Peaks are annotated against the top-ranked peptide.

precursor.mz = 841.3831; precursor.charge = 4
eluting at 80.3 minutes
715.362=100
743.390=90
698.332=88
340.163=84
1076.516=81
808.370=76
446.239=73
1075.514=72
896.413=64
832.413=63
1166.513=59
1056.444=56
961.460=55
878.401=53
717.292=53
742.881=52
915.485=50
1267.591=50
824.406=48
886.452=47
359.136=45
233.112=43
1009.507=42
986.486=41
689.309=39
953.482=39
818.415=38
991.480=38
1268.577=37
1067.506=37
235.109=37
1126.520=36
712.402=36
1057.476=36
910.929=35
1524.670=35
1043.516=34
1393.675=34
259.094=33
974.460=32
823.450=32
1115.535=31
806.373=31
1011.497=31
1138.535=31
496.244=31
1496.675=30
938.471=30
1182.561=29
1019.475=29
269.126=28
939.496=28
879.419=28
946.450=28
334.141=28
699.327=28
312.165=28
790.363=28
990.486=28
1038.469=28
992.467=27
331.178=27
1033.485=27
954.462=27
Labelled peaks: 233.112 -> y2, 790.363 -> b8-H2O, 808.370 -> b8, 946.450 -> y9, 991.480 -> a11, 1019.475 -> b11, 1033.485 -> y10, 1166.513 -> b12, 1524.670 -> b16
Interpretation: LYQSAGGMPGGM[Oxidation]PGGFPGGGAPPSGGASSGPTIEEVD
Est. probability: 60%

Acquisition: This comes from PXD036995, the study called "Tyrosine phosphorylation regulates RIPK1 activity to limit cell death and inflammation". Sample organism: Homo sapiens. Conditions of this sample: strain: HEK293T; material: cells; genotype: overexpression of Flag-tagged human RIPK1; treatment: anti-Flag pull-down of Flag-RIPK1; extract: anti-Flag immunoprecipitate, in-gel tryptic digest. The proteins had been digested by trypsin. The measurements used Orbitrap Fusion as the mass spectrometer and HCD for fragmentation.